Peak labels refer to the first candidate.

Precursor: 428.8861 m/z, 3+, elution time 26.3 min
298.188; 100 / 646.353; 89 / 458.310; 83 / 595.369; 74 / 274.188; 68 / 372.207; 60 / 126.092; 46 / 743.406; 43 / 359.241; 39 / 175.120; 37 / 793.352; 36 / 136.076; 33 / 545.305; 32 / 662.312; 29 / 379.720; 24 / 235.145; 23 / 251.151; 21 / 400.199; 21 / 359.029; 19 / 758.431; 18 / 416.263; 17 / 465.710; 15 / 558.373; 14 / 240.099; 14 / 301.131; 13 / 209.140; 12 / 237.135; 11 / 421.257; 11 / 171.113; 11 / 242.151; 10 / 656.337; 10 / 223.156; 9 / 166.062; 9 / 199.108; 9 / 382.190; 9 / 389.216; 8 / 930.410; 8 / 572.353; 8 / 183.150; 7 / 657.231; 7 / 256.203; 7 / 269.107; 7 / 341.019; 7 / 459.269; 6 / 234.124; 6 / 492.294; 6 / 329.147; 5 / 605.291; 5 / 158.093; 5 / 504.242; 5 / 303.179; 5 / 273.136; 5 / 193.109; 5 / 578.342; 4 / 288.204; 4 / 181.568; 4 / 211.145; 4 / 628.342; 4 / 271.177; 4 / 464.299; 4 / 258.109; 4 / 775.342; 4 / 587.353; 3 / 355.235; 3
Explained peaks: 175.120 is y1, 274.188 is y2, 389.216 is y3, 504.242 is y4, 605.291 is y5, 662.312 is y6, 793.352 is y7, 930.410 is y8, 465.710 is y8(2+), 242.151 is b2, 355.235 is b3, 492.294 is b4, 158.093 is y1-17, 775.342 is y7-18, 464.299 is a4, 126.092 is imm. K(ac)-17
Possible peptides: {"AK[Acetyl]LHMGTDDVR": "confident, 98%"}
Modified residues: acetylation on K2
Molecular formula: C53H89N17O18S
Precursor error: +5.6 ppm
Share of listed intensity explained: 24%
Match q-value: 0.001
Specificity: one end was not made by the enzyme

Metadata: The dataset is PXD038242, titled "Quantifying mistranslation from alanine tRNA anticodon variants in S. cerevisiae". Taxonomy: Saccharomyces cerevisiae. Sample conditions: material: cells; medium: medium lacking leucine and uracil. Enzyme: trypsin. Fragmentation: HCD; instrument: Orbitrap Eclipse.